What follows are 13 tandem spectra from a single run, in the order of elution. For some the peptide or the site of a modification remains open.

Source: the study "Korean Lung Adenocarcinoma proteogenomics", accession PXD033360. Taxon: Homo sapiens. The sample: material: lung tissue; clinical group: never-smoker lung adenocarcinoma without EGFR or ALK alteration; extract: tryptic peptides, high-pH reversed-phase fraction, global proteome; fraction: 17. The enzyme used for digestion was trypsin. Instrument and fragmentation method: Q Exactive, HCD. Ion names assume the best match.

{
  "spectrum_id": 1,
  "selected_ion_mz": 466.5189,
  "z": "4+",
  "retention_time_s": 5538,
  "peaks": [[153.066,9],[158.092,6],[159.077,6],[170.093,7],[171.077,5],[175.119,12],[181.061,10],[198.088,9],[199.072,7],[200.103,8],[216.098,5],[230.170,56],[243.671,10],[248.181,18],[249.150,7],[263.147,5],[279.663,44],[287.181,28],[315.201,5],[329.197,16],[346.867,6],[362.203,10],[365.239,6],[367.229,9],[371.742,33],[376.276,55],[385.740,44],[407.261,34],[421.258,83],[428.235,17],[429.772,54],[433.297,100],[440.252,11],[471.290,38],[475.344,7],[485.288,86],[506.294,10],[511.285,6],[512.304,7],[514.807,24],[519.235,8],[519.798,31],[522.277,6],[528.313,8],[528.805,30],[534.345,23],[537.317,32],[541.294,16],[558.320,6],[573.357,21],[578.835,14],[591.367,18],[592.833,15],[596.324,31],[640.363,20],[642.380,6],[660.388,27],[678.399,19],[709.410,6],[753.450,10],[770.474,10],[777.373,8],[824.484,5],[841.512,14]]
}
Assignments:
159.077: int GT
198.088: int QS-H2O
200.103: int AQ
216.098: int QS
230.170: cleaved tag
279.663: b3²⁺
287.181: y4-H2O²⁺
329.197: b4²⁺
376.276: y1
385.740: b5²⁺
421.258: b6²⁺
433.297: y2
485.288: b7²⁺
519.798: b8-H2O²⁺
528.805: b8²⁺
534.345: y3
541.294: b3-NH3
558.320: b3
573.357: y4-H2O
591.367: y4
592.833: b9²⁺
640.363: b4-NH3
660.388: y5-H2O
678.399: y5
753.450: b5-NH3
770.474: b5
824.484: b6-NH3
841.512: b6
Suggested sequence: (tmt)-GRDVIAQSQSGTGK(tmt) with an M+1 precursor, 0.99
Formula: C72[13C]8H138N22[15N]2O26 | Theoretical neutral mass: 1861.0423 Da | Bonds covered: 11 of 13

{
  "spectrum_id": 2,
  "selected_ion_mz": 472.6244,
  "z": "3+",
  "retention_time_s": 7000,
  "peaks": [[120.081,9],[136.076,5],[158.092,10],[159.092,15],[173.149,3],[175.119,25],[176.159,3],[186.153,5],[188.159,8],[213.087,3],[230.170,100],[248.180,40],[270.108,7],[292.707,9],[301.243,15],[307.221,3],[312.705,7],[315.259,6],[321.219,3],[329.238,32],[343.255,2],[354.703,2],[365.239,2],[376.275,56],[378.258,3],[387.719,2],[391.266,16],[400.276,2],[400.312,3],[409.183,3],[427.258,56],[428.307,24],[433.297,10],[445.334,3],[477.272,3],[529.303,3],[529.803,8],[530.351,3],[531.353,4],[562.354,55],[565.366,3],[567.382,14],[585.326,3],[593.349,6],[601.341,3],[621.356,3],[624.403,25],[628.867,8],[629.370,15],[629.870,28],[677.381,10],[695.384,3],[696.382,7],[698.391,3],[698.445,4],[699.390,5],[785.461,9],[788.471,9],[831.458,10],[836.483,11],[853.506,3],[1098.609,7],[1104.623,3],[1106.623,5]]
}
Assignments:
159.092: imm W
213.087: int PD
230.170: cleaved tag
270.108: int GPD
292.707: b3²⁺
301.243: a1
312.705: b4-NH3²⁺
321.219: b4²⁺
329.238: b1
376.275: y1
387.719: y4²⁺
400.312: a2
427.258: b6²⁺
428.307: b2
562.354: y2
567.382: b3-NH3
624.403: b4-NH3
677.381: y3
831.458: y5
836.483: b6-NH3
853.506: b6
Suggested sequence: (tmt)-VVRGPDWK(tmt) with an M+1 precursor, 0.99
Formula: C60[13C]8H109N15[15N]2O15 | Theoretical neutral mass: 1413.8498 Da | Bonds covered: 7 of 7

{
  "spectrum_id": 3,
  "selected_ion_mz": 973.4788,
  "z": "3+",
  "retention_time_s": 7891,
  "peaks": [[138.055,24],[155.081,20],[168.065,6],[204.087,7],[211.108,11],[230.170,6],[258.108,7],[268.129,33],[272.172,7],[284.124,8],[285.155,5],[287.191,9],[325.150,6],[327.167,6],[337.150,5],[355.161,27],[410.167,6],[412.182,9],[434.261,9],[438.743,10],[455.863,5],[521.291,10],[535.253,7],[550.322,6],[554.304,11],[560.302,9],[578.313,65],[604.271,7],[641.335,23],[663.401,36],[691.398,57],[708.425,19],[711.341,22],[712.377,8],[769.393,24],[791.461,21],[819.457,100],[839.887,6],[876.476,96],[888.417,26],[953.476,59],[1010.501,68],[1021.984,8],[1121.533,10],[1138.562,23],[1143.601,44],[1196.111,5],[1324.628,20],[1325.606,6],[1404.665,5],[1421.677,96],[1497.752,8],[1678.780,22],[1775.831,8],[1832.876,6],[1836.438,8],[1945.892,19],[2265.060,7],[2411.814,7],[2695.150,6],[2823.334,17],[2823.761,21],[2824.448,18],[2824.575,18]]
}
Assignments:
155.081: int GP
211.108: int PP(ox)
230.170: cleaved tag
258.108: int EQ
268.129: int GPP(ox)
272.172: y2
284.124: int PGE
287.191: b1
325.150: int GPP(ox)G
355.161: int PP(ox)GS
412.182: int PGEQ
434.261: b2
521.291: b3
535.253: int PP(ox)GPP(ox)G
550.322: a4
554.304: y6
560.302: b4-H2O
578.313: b4
641.335: y7
663.401: a5
691.398: b5
711.341: y16²⁺
712.377: y8
769.393: y9
791.461: a6
819.457: b6
839.887: y19²⁺
876.476: b7
888.417: y20²⁺
953.476: y11
1010.501: y12
1021.984: y23²⁺
1121.533: y13-NH3
1138.562: y13
1143.601: b10
1324.628: y15
1421.677: y16
1497.752: b14
1678.780: y19
1775.831: y20
1945.892: y22
Suggested sequence: (tmt)-GFSGLQGPP(ox)GPP(ox)GSPGEQGPSGASGPAGPR, 0.70

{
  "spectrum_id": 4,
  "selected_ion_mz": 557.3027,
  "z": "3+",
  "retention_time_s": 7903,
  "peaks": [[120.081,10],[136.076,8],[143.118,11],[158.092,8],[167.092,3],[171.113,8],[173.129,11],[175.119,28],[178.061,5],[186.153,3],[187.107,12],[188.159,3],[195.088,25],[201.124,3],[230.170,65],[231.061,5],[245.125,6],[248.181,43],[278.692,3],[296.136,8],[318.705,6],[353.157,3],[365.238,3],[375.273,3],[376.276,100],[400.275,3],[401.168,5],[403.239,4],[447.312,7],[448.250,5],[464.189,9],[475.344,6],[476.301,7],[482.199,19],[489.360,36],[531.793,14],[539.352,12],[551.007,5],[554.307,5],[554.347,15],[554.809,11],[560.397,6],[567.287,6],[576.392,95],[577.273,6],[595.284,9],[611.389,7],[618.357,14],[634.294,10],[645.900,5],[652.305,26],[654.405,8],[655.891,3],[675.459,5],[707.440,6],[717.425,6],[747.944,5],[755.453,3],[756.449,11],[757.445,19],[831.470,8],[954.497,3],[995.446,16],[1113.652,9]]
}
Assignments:
143.118: int IG-CO
167.092: a2
171.113: int IG
173.129: int SL-CO
187.107: int VS
195.088: b2
201.124: int SL
230.170: cleaved tag
231.061: int DD
296.136: b3
353.157: b4
376.276: y1
401.168: int GLDD
464.189: b5-H2O
482.199: b5
489.360: y2
567.287: a6
576.392: y3
577.273: b6-H2O
595.284: b6
634.294: b7-H2O
652.305: b7
675.459: y4
995.446: b10
Suggested sequence: GHTGEIGLDDVSLK(tmt), 0.99
Formula: C69[13C]4H121N18[15N]O25 | Theoretical neutral mass: 1668.8886 Da | Bonds covered: 10 of 13

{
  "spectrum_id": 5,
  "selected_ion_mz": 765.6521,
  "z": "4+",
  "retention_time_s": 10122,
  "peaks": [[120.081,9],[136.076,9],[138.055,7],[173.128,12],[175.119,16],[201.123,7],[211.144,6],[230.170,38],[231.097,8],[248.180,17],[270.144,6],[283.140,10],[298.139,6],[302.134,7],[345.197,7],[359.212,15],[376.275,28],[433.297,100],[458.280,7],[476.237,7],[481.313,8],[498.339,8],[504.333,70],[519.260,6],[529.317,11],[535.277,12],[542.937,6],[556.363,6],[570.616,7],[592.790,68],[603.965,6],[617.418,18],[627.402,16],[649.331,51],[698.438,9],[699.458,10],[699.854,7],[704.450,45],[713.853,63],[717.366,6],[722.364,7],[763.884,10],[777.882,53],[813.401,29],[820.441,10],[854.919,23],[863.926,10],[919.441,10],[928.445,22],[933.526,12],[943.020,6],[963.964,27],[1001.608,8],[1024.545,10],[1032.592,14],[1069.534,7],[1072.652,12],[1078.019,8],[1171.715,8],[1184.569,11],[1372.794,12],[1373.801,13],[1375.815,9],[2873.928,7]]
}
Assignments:
173.128: int SI-CO
201.123: int SI
230.170: cleaved tag
231.097: int TE
302.134: int ATE
345.197: b1
376.275: y1
433.297: y2
504.333: y3
535.277: b8²⁺
592.790: b9²⁺
617.418: y4
649.331: b10²⁺
704.450: y5
713.853: b11²⁺
777.882: b12²⁺
813.401: b13²⁺
854.919: b14-H2O²⁺
863.926: b14²⁺
919.441: b15-H2O²⁺
928.445: b15²⁺
963.964: b16²⁺
1078.019: b18²⁺
1184.569: b9
Suggested sequence: (tmt)-DRPVAGEDDLEQATEALDSISLAGK(tmt) with an M+1 precursor, 0.99
Formula: C124[13C]8H218N32[15N]2O48 | Theoretical neutral mass: 3057.5872 Da | Bonds covered: 16 of 24

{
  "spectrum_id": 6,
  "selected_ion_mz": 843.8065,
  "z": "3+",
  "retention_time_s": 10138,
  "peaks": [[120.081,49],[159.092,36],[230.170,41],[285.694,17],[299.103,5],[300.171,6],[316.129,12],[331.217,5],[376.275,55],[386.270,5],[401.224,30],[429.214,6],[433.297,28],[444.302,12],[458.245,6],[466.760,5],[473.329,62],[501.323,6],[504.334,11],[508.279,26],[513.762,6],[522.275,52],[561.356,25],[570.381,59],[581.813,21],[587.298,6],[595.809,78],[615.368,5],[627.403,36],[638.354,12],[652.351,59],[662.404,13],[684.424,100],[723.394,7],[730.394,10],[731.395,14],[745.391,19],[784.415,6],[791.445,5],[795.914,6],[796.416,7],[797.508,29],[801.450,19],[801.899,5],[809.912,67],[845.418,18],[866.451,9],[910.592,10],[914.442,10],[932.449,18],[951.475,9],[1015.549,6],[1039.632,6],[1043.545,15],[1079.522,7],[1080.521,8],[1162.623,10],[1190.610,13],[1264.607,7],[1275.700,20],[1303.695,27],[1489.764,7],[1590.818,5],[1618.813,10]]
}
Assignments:
120.081: imm F
159.092: imm W
230.170: cleaved tag
285.694: y3²⁺
300.171: int LW
316.129: int WE
376.275: y1
386.270: b1
401.224: b5²⁺
429.214: int LWE
458.245: b6²⁺
473.329: y2
513.762: b7-NH3²⁺
522.275: b7²⁺
570.381: y3
587.298: b8-NH3²⁺
595.809: b8²⁺
627.403: y4
652.351: b9²⁺
684.424: y5
745.391: b10²⁺
784.415: b5-NH3
797.508: y6
809.912: b11²⁺
866.451: b12²⁺
910.592: y7
1015.549: a7
1039.632: y8
1043.545: b7
1162.623: a8
1190.610: b8
1275.700: a9
1303.695: b9
1489.764: b10
1590.818: a11
1618.813: b11
Suggested sequence: (tmt)-RVSNDNQFLWELIGGPPK(tmt) with an M+1 precursor, 0.99
Formula: C110[13C]8H184N28[15N]2O31 | Theoretical neutral mass: 2527.3953 Da | Bonds covered: 14 of 17

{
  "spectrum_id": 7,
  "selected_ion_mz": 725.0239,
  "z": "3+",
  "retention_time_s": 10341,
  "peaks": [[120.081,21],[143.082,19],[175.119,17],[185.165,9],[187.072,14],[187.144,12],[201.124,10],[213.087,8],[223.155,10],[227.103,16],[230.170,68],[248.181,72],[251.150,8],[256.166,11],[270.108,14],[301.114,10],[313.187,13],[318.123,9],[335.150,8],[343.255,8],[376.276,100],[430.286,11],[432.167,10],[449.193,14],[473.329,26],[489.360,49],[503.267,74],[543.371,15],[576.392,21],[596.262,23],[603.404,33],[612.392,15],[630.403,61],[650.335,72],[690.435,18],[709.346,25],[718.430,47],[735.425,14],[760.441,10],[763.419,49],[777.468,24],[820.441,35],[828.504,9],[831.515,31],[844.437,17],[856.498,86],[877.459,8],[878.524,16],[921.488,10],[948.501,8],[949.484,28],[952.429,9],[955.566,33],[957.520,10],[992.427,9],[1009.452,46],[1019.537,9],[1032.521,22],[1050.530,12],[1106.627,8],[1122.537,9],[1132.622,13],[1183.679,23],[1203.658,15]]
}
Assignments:
120.081: imm F
175.119: y1
230.170: cleaved tag
301.114: int GNE
318.123: y2-NH3
335.150: y2
432.167: y3-NH3
449.193: y3
503.267: b3
596.262: y4
650.335: b4
709.346: y5
735.425: a5
763.419: b5
820.441: b6
921.488: a7
949.484: b7
952.429: y7
992.427: y8-NH3
1009.452: y8
1032.521: b8-H2O
1050.530: b8
1122.537: y9
Suggested sequence: (tmt)-TGDFLGETIGNELFNC(cam)R with an M+1 precursor, 0.99
Formula: C91[13C]4H147N24[15N]O31S | Theoretical neutral mass: 2171.0520 Da | Bonds covered: 13 of 16

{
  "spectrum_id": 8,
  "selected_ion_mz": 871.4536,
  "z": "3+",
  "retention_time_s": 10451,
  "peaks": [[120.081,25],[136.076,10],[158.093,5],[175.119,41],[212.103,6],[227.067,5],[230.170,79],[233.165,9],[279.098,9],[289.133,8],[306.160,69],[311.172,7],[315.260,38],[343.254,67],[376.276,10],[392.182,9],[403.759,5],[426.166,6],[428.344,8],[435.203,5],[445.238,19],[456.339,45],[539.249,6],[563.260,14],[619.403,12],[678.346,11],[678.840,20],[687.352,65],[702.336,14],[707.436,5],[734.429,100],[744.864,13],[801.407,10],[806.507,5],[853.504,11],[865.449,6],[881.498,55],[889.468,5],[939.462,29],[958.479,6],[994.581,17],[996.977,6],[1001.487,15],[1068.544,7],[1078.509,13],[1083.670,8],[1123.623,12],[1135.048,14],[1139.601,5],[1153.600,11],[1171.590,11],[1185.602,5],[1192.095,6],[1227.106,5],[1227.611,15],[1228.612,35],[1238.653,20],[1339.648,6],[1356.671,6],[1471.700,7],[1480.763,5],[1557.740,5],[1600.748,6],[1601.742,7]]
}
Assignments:
120.081: imm F
136.076: imm Y
158.093: y1-NH3
175.119: y1
230.170: cleaved tag
279.098: int YD
289.133: y2-NH3
306.160: y2
315.260: a1
343.254: b1
392.182: int IYD
426.166: int YDF
428.344: a2
435.203: y3
445.238: y7²⁺
456.339: b2
539.249: int IYDF
563.260: y4
619.403: b3
678.346: y12-H2O²⁺
678.840: y12-NH3²⁺
687.352: y12²⁺
702.336: y5-NH3
734.429: b4
744.864: y13²⁺
801.407: y6-NH3
853.504: a5
865.449: precursor-NH3³⁺
881.498: b5
889.468: y7
939.462: y16²⁺
994.581: b6
996.977: y17²⁺
1001.487: y8-NH3
1078.509: y18²⁺
1123.623: b7
1135.048: y19²⁺
1153.600: b18²⁺
1171.590: y10-NH3
1228.612: y11-NH3
1238.653: b8
1356.671: y12-NH3
1471.700: y13-NH3
1480.763: b11
1600.748: y14-NH3
1601.742: y14-NH3 isotope
Suggested sequence: (tmt)-LIYDFIEDQGGLEAVRQEMR with an M+1 precursor, 0.99
Formula: C112[13C]4H184N29[15N]O36S | Theoretical neutral mass: 2610.3315 Da | Bonds covered: 14 of 19

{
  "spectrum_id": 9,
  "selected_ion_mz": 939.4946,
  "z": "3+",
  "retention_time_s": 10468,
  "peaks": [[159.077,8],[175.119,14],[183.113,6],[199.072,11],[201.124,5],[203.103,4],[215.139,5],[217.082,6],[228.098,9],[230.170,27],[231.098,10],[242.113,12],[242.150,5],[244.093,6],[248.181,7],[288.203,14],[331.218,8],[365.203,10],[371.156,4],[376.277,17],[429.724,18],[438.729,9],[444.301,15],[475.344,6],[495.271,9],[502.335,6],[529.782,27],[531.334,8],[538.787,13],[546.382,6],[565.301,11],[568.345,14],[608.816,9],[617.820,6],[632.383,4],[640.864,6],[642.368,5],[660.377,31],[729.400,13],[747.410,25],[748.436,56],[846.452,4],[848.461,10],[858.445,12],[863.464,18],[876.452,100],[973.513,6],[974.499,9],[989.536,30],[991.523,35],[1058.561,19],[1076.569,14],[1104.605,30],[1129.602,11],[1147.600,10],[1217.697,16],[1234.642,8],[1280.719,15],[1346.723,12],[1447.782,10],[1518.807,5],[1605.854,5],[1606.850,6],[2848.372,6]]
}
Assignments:
175.119: y1
230.170: cleaved tag
288.203: y2
331.218: b1
444.301: b2
502.335: y4
531.334: b3
632.383: a4
642.368: b4-H2O
660.377: b4
729.400: b5-H2O
747.410: b5
748.436: y6-CH4SO
848.461: a6
858.445: b6-H2O
863.464: y7-CH4SO
876.452: b6
989.536: b7
991.523: y8-CH4SO
1058.561: b8-H2O
1076.569: b8
1104.605: y9-CH4SO
1129.602: b9-H2O
1147.600: b9
1217.697: y10-CH4SO
1234.642: b10
1447.782: y12-CH4SO
1518.807: y13-CH4SO
1605.854: y14-CH4SO
1606.850: y14-CH4SO isotope
Suggested sequence: (tmt)-TISESELSASATELLQDYM(ox)LTLR, 0.90
Formula: C118[13C]4H203N28[15N]O44S | Theoretical neutral mass: 2815.4364 Da | Bonds covered: 13 of 22

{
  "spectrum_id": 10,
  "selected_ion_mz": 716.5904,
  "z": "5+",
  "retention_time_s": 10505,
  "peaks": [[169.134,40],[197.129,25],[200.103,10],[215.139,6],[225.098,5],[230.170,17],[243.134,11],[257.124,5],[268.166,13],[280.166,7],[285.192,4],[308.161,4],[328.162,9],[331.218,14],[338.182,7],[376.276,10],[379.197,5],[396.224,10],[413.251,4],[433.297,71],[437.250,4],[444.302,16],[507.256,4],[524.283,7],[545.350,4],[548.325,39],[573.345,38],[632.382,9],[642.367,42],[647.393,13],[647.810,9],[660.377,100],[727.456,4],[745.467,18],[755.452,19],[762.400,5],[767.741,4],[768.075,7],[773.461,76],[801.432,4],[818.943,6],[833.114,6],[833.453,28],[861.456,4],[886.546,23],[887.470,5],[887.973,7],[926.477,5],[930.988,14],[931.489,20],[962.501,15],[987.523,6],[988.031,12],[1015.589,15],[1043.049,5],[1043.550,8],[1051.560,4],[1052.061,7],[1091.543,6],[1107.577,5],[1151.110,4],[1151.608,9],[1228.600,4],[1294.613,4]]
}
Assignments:
169.134: int PV-CO
197.129: int PV
200.103: int AQ
215.139: int IE-CO
225.098: int SH
230.170: cleaved tag
243.134: int IE
257.124: int QQ
268.166: int PVA
328.162: int AQQ
331.218: b1
338.182: int ISH
376.276: y1
396.224: int PVAQ
433.297: y2
437.250: int SHLV
444.302: b2
524.283: int PVAQQ
545.350: a3
548.325: y3
573.345: b3
632.382: a4
642.367: b4-H2O
647.393: y4
660.377: b4
745.467: a5
755.452: b5-H2O
773.461: b5
833.453: y6
886.546: b6
962.501: y7
1015.589: b7
1091.543: y8
1228.600: y9
Suggested sequence: (tmt)-TIESILEPVAQQISHLVIM(ox)HEEGEVDGK(tmt) with an M+3 precursor, 0.85; alternatively (tmt)-TIESILEP(ox)VAQQISHLVIMHEEGEVDGK(tmt) with an M+3 precursor, 0.10
Formula: C151[13C]8H261N37[15N]2O51S | Theoretical neutral mass: 3574.8958 Da | Bonds covered: 15 of 27

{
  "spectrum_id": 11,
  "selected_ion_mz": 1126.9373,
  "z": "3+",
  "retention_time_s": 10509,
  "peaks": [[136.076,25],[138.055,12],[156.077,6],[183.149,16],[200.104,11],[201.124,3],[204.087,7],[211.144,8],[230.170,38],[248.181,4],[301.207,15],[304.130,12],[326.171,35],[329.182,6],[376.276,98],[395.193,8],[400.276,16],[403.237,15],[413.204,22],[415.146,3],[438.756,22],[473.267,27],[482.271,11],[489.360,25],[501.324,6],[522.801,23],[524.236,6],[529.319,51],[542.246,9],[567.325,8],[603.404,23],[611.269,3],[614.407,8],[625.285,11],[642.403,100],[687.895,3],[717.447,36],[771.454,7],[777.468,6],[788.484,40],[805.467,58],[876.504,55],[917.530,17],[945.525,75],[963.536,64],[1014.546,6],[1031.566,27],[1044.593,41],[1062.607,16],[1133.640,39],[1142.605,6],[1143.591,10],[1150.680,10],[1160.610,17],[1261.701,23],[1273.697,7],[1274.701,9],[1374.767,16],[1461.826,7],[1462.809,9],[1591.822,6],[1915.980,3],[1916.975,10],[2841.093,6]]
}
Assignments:
136.076: imm Y
183.149: int PL-CO
200.104: int AQ
201.124: int LS
211.144: int PL
230.170: cleaved tag
301.207: b1
326.171: int PLD
329.182: int QLS
376.276: y1
400.276: b2
413.204: int SPLD
489.360: y2
501.324: a3
529.319: b3
542.246: int PLDSE
603.404: y3
614.407: a4
642.403: b4
717.447: y4
771.454: y5-NH3
777.468: a5
788.484: y5
805.467: b5
876.504: b6
917.530: y6
945.525: b7-H2O
963.536: b7
1014.546: y7-NH3
1031.566: y7
1044.593: b8-H2O
1062.607: b8
1133.640: b9
1142.605: y8-H2O
1143.591: y8-NH3
1160.610: y8
1261.701: b10
1273.697: y9
1274.701: y9 isotope
1461.826: b12
1915.980: y15
1916.975: y15 isotope
Suggested sequence: (tmt)-AVEIYASVAQLSPLDSETLENEANNIK(tmt) with an M+2 precursor, 0.99
Formula: C142[13C]8H244N34[15N]2O51 | Theoretical neutral mass: 3375.7815 Da | Bonds covered: 20 of 26

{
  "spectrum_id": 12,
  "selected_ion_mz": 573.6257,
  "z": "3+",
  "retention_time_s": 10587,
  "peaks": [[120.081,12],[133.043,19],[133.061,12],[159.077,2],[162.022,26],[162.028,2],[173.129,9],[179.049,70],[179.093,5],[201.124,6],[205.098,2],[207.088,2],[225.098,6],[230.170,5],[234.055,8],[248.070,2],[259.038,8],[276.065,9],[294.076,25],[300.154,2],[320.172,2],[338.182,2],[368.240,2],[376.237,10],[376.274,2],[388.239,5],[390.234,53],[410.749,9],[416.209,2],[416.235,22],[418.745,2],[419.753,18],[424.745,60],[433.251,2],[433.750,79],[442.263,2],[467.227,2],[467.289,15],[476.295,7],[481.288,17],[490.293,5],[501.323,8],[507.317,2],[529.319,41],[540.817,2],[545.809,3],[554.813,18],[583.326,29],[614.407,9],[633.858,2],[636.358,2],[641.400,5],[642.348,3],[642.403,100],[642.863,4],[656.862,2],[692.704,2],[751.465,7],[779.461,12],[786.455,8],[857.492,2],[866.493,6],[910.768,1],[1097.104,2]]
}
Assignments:
120.081: imm F
133.043: imm C(cam)
173.129: int SL-CO
179.049: y1
201.124: int SL
205.098: int GF
207.088: int HS-H2O
225.098: int HS
230.170: cleaved tag
276.065: y2-H2O
294.076: y2
300.154: int LEG
320.172: int LHS-H2O
338.182: int LHS
388.239: a2
390.234: b5²⁺
416.235: b2
424.745: b6-H2O²⁺
433.750: b6²⁺
467.227: int HSLE
481.288: b7-H2O²⁺
490.293: b7²⁺
501.323: a3
529.319: b3
545.809: b8-H2O²⁺
554.813: b8²⁺
583.326: b9²⁺
614.407: a4
642.403: b4
656.862: b10²⁺
751.465: a5
779.461: b5
866.493: b6
Suggested sequence: (tmt)-GELLHSLEGFLDC(cam), 0.99
Formula: C73[13C]4H120N17[15N]O24S | Theoretical neutral mass: 1717.8548 Da | Bonds covered: 11 of 12

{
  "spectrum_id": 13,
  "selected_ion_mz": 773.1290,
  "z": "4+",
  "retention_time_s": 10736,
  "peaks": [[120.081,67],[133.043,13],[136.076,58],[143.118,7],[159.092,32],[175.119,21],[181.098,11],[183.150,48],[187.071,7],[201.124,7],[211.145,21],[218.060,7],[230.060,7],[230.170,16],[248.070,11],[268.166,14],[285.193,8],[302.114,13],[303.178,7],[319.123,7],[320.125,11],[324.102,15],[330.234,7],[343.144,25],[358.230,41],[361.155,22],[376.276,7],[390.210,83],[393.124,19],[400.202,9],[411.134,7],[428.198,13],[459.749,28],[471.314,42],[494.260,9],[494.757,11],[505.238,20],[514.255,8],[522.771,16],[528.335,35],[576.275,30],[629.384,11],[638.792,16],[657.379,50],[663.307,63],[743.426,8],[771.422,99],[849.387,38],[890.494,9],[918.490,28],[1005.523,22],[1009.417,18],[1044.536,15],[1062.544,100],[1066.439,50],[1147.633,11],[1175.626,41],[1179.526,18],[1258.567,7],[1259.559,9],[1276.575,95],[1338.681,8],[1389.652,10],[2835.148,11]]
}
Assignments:
120.081: imm F
133.043: imm C(cam)
136.076: imm Y
159.092: imm W
175.119: y1
183.150: int LP-CO
187.071: int GE
201.124: int SL
211.145: int LP
218.060: int GC(cam)
230.060: int C(cam)S-H2O
230.170: cleaved tag
248.070: int C(cam)S
268.166: int PLG
303.178: y2
324.102: int YC(cam)
330.234: a1
343.144: int C(cam)SL-H2O
358.230: b1
361.155: int C(cam)SL
390.210: y3
393.124: int YC(cam)S-H2O
411.134: int YC(cam)S
428.198: int PLGC(cam)
471.314: b2
505.238: y4
528.335: b3
576.275: y5
629.384: a4
638.792: y11²⁺
657.379: b4
663.307: y6
743.426: a5
771.422: b5
849.387: y7
890.494: a6
918.490: b6
1005.523: b7
1009.417: y8
1044.536: b8-H2O
1062.544: b8
1066.439: y9
1147.633: a9
1175.626: b9
1179.526: y10
1258.567: y11-H2O
1259.559: y11-NH3
1276.575: y11
1338.681: b10
1389.652: y12
Suggested sequence: (tmt)-QLGENFSGIYC(cam)SLLPLGC(cam)WSADSQR with an M+2 precursor, 0.99
Formula: C132[13C]4H208N35[15N]O42S2 | Theoretical neutral mass: 3086.4793 Da | Bonds covered: 22 of 24